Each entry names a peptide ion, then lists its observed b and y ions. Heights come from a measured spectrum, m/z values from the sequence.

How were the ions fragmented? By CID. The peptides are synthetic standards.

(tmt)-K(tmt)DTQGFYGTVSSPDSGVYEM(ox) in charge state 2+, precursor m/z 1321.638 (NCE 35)
458.1591	4 <y3>
557.2276	1 <y4>
587.4281	6 <b1>
614.2490	1 <y5>
701.2811	8 <y6>
702.4550	31 <b2>
778.4297	7 <b10^2>
803.5027	3 <b3>
816.3080	2 <y7>
821.9457	8 <b11^2>
865.4617	6 <b12^2>
913.3608	34 <y8>
913.9881	12 <b13^2>
931.5613	14 <b4>
971.5015	53 <b14^2>
988.5828	8 <b5>
1000.3928	11 <y9>
1015.0176	13 <b15^2>
1043.5283	25 <b16^2>
1087.4248	10 <y10>
1093.0625	65 <b17^2>
1135.6511	26 <b6>
1174.5941	28 <b18^2>
1186.4933	5 <y11>
1239.1155	100 <b19^2>
1287.5409	2 <y12>
1298.7145	22 <b7>
1344.5624	1 <y13>
1355.7360	8 <b8>
1456.7837	14 <b9>
1507.6257	4 <y14>
1555.8521	43 <b10>
1642.8840	23 <b11>
1654.6941	1 <y15>
1711.7156	29 <y16>
1729.9161	32 <b12>
1940.8219	4 <y18>
1941.9958	15 <b14>

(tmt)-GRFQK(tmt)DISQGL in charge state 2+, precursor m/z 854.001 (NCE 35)
443.2928	2 <b2>
517.2980	2 <y5>
538.3425	4 <b5^2>
595.8560	100 <b6^2>
652.3979	7 <b7^2>
695.9140	8 <b8^2>
718.4198	2 <b4>
759.9433	14 <b9^2>
788.4540	20 <b10^2>
989.5829	2 <y7>
1117.6415	1 <y8>
1190.7046	5 <b6>
1264.7098	2 <y9>
1303.7887	1 <b7>

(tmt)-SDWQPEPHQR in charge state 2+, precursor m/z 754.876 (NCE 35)
303.1775	3 <y2>
317.2022	7 <b1>
432.2292	71 <b2>
537.2892	100 <y4>
539.2649	2 <y8^2>
596.7783	1 <y9^2>
603.7907	7 <b8^2>
618.3085	17 <b3>
666.3318	4 <y5>
667.8200	9 <b9^2>
763.3846	29 <y6>
843.4199	4 <b5>
891.4431	8 <y7>
972.4624	78 <b6>
1077.5225	71 <y8>
1192.5494	6 <y9>
1206.5741	4 <b8>
1334.6327	7 <b9>

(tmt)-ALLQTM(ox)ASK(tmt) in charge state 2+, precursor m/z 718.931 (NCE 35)
301.2073	44 <b1>
376.2757	67 <y1>
414.2914	70 <b2>
463.3078	49 <y2>
527.3754	95 <b3>
534.3448	51 <y3>
655.4340	100 <b4>
681.3802	30 <y4>
756.4817	44 <b5>
782.4280	49 <y5>
903.5171	21 <b6>
910.4865	67 <y6>
974.5542	21 <b7>
1023.5706	53 <y7>
1061.5863	44 <b8>
1136.6547	33 <y8>

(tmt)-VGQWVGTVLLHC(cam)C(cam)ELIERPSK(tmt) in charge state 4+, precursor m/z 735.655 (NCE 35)
329.2386	2 <b1>
358.7345	4 <y4^2>
376.2757	14 <y1>
386.2601	3 <b2>
400.9098	2 <y8^3>
423.2558	2 <y5^2>
463.3078	3 <y2>
479.7978	5 <y6^2>
507.5969	2 <y10^3>
514.3187	11 <b3>
536.3398	13 <y7^2>
553.2833	34 <y11^3>
560.3605	12 <y3>
590.9779	14 <y12^3>
600.8611	19 <y8^2>
628.6726	15 <y13^3>
661.6954	9 <y14^3>
680.8765	16 <y9^2>
695.3780	5 <y15^3>
700.3979	20 <b4>
710.4191	11 <b11^2>
714.3851	26 <y16^3>
716.4617	31 <y4>
747.4080	2 <y17^3>
760.8918	68 <y10^2>
790.4344	5 <b12^2>
794.0871	5 <b18^3>
799.4664	9 <b5>
809.4344	4 <y18^3>
826.4380	3 <b19^3>
829.4212	100 <y11^2>
845.5042	2 <y5>
852.1205	2 <y19^3>
855.4487	8 <b20^3>
856.4879	8 <b6>
870.4498	35 <b13^2>
871.1277	10 <y20^3>
885.9633	47 <y12^2>
934.9711	4 <b14^2>
942.5053	34 <y13^2>
957.5355	9 <b7>
958.5883	4 <y6>
992.0395	8 <y14^2>
1042.5634	4 <y15^2>
1048.0552	2 <b16^2>
1056.6040	10 <b8>
1071.0741	7 <y16^2>
1071.6724	14 <y7>
1112.5764	4 <b17^2>
1120.6083	3 <y17^2>
1169.6880	9 <b9>
1200.7150	1 <y8>
1282.7721	9 <b10>

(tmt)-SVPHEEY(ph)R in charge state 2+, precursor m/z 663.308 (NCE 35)
317.2022	27 <b1>
325.6948	2 <b4^2>
338.6205	5 <y4^2>
390.2161	4 <b5^2>
407.1500	2 <y5^2>
416.2707	55 <b2>
418.1486	42 <y2>
454.7374	7 <b6^2>
455.6764	4 <y6^2>
505.2106	5 <y7^2>
513.3234	3 <b3>
547.1912	17 <y3>
576.2522	8 <b7^2>
650.3823	13 <b4>
676.2338	4 <y4>
779.4249	17 <b5>
813.2927	9 <y5>
908.4675	38 <b6>
910.3455	100 <y6>
1009.4139	14 <y7>
1151.4972	10 <b7>

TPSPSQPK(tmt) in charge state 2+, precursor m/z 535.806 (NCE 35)
199.1077	12 <b2>
286.1397	7 <b3>
344.7132	1 <y4^2>
376.2757	14 <y1>
383.1925	4 <b4>
393.2396	46 <y5^2>
436.7556	45 <y6^2>
470.2245	4 <b5>
473.3285	100 <y2>
485.2820	12 <y7^2>
598.2831	13 <b6>
601.3871	8 <y3>
688.4191	12 <y4>
785.4719	34 <y5>
872.5039	15 <y6>